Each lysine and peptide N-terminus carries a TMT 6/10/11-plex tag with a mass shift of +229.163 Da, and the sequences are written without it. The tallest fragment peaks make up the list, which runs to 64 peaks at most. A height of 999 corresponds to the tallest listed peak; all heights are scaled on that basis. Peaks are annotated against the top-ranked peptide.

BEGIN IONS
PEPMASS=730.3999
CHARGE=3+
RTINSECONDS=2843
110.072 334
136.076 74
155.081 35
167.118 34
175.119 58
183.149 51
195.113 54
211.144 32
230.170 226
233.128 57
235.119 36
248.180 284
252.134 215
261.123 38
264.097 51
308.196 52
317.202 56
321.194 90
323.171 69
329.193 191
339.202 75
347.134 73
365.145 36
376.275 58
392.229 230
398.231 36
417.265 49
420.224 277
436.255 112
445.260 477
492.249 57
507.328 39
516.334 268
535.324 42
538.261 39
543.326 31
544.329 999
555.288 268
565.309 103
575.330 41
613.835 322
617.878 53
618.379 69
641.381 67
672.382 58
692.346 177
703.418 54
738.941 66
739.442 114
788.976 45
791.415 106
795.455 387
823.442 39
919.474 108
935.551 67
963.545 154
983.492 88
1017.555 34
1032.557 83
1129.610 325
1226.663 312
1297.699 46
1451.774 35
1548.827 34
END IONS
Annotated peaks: {"175.119": "y1", "329.193": "y3", "555.288": "y5", "692.346": "y6", "791.415": "y7", "919.474": "y8", "1032.557": "y9", "1129.610": "y10", "565.309": "y10^2+", "1226.663": "y11", "613.835": "y11^2+", "1297.699": "y12", "1451.774": "y14", "1548.827": "y15", "823.442": "y16^2+", "317.202": "b1", "445.260": "b2", "544.329": "b3", "641.381": "b4", "795.455": "b6", "963.545": "b8", "538.261": "y5-NH3", "417.265": "a2", "516.334": "a3", "935.551": "a8", "155.081": "internal PG", "167.118": "internal PP-CO", "183.149": "internal PL-CO", "195.113": "internal PP", "211.144": "internal PL", "235.119": "internal HP", "252.134": "internal PPG", "308.196": "internal PPL", "323.171": "internal PGPA", "339.202": "internal PLQ", "420.224": "internal PPGPA", "436.255": "internal PPLQ", "535.324": "internal PPLQV", "575.330": "internal PLQVH", "672.382": "internal PPLQVH", "110.072": "H immonium", "230.170": "intact tag"}
Candidate sequences:
  SQVPPGPAPPLQVHPEGPR (near certain)
Bonds covered: 16 of 18 | Measured neutral mass: 2188.178 Da

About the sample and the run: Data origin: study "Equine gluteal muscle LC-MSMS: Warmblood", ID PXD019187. Species: Equus caballus. Conditions of this sample: strain: Warmblood; material: gluteus medius muscle; mixed groups: myofibrillar myopathy and control horses in one TMT10 set; extract: RIPA buffer protein extract, tryptic peptides. Proteolysis was carried out with trypsin. Spectra were acquired on Q Exactive HF.